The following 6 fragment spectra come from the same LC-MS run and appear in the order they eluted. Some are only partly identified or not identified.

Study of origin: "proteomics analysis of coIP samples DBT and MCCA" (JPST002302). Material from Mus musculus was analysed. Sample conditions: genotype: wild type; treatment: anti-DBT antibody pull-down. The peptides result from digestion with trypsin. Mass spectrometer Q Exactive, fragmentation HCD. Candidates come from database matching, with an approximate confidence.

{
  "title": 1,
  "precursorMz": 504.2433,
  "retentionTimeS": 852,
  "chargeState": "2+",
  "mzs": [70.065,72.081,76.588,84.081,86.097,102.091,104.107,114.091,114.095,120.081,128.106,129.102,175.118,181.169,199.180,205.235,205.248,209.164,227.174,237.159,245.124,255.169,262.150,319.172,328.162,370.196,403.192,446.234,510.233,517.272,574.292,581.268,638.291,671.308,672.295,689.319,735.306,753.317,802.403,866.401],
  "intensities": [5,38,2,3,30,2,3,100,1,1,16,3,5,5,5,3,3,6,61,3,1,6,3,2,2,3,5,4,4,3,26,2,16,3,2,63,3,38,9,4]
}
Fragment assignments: {"y1": 175.12, "y2": 262.15, "y4": 510.23, "y5": 581.27, "y6": 638.29, "y7": 753.32, "y8": 866.40, "b2": 255.17, "b3": 370.20, "y2-NH3": 245.12, "y4-CH4SO": 446.23, "y5-CH4SO": 517.27, "y6-CH4SO": 574.29, "y7-CH4SO": 689.32, "y7-H2O": 735.31, "y8-CH4SO": 802.40, "b2-H2O": 237.16, "a1": 114.09, "a2": 227.17, "immonium V": 72.08, "immonium L/I": 86.10}
Peptide: [Acetyl]-VIDGATM[Oxidation]SR
ID confidence: fairly high, 85%
Other possibilities: other [very low, 15%]

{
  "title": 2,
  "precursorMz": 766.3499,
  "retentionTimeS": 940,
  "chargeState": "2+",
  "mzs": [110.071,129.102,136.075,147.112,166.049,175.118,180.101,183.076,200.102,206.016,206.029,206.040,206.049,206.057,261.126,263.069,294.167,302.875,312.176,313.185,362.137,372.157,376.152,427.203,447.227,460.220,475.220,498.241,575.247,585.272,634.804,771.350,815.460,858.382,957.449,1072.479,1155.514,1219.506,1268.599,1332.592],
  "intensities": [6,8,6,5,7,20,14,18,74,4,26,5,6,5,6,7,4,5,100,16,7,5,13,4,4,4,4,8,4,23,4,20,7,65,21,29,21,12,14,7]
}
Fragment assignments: {"y1": 175.12, "y2": 312.18, "y3": 427.20, "y4": 498.24, "y5": 585.27, "y6": 771.35, "y7": 858.38, "y8": 957.45, "y9": 1072.48, "y10": 1219.51, "y11": 1332.59, "b2": 200.10, "b3": 313.19, "b4": 460.22, "b5": 575.25, "y2-H2O": 294.17, "y10-CH4SO": 1155.51, "y11-CH4SO": 1268.60, "b2-NH3": 183.08, "int IM[Oxidation]": 261.13, "int M[Oxidation]N[Deamidated]": 263.07, "int M[Oxidation]N[Deamidated]V": 362.14, "int IM[Oxidation]N[Deamidated]": 376.15, "int IM[Oxidation]N[Deamidated]V": 475.22, "immonium H": 110.07}
Peptide: AQIM[Oxidation]N[Deamidated]VSWSADHR
ID confidence: high, 99%

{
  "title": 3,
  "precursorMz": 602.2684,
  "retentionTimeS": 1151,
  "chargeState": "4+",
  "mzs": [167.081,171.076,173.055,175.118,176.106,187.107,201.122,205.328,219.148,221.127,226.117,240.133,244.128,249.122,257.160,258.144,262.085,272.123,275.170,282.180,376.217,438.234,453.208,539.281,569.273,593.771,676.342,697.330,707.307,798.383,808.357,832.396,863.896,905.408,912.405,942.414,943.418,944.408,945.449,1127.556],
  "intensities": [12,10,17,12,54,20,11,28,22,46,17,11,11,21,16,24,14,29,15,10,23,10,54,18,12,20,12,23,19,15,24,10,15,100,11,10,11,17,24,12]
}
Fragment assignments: {"y2": 275.17, "y3": 376.22, "y4": 539.28, "y5": 676.34, "y5+++": 226.12, "y9": 1127.56, "y11++": 697.33, "y14++": 863.90, "b2": 173.06, "b3": 272.12, "y2-H2O": 257.16, "y2-NH3": 258.14, "a3": 244.13}
Peptide: GDVFTC[Carbamidomethyl]SVM[Oxidation]HEALH[Oxidation]NHYTQK
ID confidence: very low, 35%
Other possibilities: other [medium, 65%]

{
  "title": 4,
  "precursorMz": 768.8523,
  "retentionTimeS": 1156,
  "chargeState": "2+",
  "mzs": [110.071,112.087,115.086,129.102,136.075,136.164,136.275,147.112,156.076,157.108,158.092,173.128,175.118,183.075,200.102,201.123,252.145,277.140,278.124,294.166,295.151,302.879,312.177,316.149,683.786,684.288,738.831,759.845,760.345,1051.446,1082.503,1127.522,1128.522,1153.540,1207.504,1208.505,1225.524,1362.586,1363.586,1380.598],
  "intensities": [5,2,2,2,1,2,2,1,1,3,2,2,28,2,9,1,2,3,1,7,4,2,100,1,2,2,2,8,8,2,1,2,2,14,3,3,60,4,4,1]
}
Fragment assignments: nothing assigned
Peptide: none found

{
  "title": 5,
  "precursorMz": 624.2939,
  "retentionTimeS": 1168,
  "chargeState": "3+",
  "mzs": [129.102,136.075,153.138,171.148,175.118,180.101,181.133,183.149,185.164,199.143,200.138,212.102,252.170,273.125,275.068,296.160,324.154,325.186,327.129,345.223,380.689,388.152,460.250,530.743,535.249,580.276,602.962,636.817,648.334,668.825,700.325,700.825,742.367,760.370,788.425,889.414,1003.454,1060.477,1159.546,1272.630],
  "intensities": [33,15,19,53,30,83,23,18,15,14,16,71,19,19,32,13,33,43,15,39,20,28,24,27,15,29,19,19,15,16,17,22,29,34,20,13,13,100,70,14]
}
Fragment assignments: {"y1": 175.12, "y3": 345.22, "y4": 460.25, "y6": 760.37, "y6++": 380.69, "y7": 889.41, "y8": 1003.45, "y9": 1060.48, "y9++": 530.74, "y10": 1159.55, "y10++": 580.28, "y11": 1272.63, "y11++": 636.82, "y13++": 742.37, "b2": 273.13, "b3": 388.15, "int PN": 212.10, "int PNI": 325.19, "int DPN": 327.13, "immonium Y": 136.08}
Peptide: [Formyl]-IMDPNIVGNEHYDVAR
ID confidence: fairly high, 85%
Other possibilities: other [very low, 15%]

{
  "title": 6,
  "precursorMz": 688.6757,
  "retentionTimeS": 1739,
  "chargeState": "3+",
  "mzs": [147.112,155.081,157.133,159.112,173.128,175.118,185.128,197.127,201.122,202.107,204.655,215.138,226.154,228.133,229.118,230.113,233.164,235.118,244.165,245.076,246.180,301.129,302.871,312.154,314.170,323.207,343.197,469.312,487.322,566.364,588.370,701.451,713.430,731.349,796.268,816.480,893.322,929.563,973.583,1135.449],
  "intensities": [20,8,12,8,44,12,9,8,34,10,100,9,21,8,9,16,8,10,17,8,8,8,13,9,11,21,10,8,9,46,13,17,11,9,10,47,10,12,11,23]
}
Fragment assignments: {"y1": 147.11, "y2": 246.18, "y4": 487.32, "y4++": 244.17, "y5": 588.37, "y6": 701.45, "y7": 816.48, "y8": 929.56, "b6": 731.35, "b9": 1135.45, "y4-H2O": 469.31, "int LTQ": 343.20}
Peptide: IPH[Oxidation]FGYC[Carbamidomethyl]DEIDLTQLVK
ID confidence: low, 40%
Other possibilities: IP[Oxidation]HFGYC[Carbamidomethyl]DEIDLTQLVK [very low, 30%]; other [very low, 30%]
Same sequence; the site is what is uncertain.